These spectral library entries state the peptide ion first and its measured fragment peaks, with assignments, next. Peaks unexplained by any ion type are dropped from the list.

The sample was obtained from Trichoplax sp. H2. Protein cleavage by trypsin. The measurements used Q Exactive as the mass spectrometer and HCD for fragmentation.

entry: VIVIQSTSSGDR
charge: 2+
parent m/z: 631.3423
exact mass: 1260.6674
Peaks
[1049.519] 190 = y(10)
[950.457] 281 = y(9)
[837.370] 417 = y(8)
[820.350] 89 = y(8)-NH3
[709.311] 276 = y(7)
[622.329] 32 = precursor-H2O++
[521.230] 31 = y(5)
[434.200] 25 = y(4)
[425.311] 23 = b(4)
[410.181] 38 = y(8)-H2O++
[397.318] 26 = a(4)
[341.216] 42 = int VIQ
[312.227] 401 = b(3)
[242.150] 119 = int IQ
[213.159] 1000 = b(2)
[189.087] 23 = int ST
[185.165] 886 = a(2)
[175.119] 205 = y(1)
[101.071] 93 = immonium Q
//
How sure: high

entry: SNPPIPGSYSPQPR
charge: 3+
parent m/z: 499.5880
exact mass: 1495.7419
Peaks
[584.316] 107 = y(5)
[549.305] 21 = int PPIPGS
[497.281] 235 = y(4)
[485.737] 19 = y(9)-H2O++
[396.188] 21 = b(4)
[308.196] 101 = int PPI
[272.172] 90 = y(2)
[255.145] 23 = y(2)-NH3
[249.145] 68 = y(4)++
[242.113] 24 = int PGS
[224.103] 19 = int PGS-H2O
[202.082] 96 = b(2)
[185.056] 68 = b(2)-NH3
[175.119] 96 = y(1)
[158.092] 22 = y(1)-NH3
[136.076] 492 = immonium Y
[101.071] 186 = immonium Q
[86.097] 1000 = immonium L/I
[84.045] 100 = immonium Q-NH3
[70.066] 485 = immonium P
//
How sure: high

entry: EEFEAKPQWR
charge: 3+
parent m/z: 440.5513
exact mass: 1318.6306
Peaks
[586.308] 302 = y(4)
[448.739] 141 = y(7)-H2O++
[393.223] 48 = y(6)++
[361.197] 46 = y(2)
[357.705] 50 = y(5)++
[293.658] 24 = y(4)++
[241.081] 85 = b(2)-H2O
[231.097] 60 = a(2)
[175.120] 138 = y(1)
[120.081] 1000 = immonium F
[102.055] 219 = a(1)
[101.108] 21 = immonium K
[101.071] 73 = immonium Q
[84.081] 595 = immonium K-NH3
[84.045] 517 = immonium E-H2O
[70.066] 295 = immonium P
//
How sure: high

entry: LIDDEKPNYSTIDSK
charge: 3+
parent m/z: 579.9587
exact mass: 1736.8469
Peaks
[1024.493] 471 = y(9)
[813.394] 93 = y(7)
[812.887] 75 = y(14)++
[756.345] 277 = y(13)++
[641.319] 84 = y(11)++
[632.810] 141 = y(11)-NH3++
[632.309] 137 = y(11)-H2O++
[563.305] 40 = y(5)
[375.168] 115 = int PNY
[360.103] 70 = int DDE
[349.172] 78 = y(3)
[234.145] 314 = y(2)
[227.175] 132 = b(2)
[199.180] 1000 = a(2)
[147.113] 179 = y(1)
[136.076] 384 = immonium Y
[130.086] 116 = y(1)-NH3
[129.102] 885 = y(1)-H2O
//
How sure: high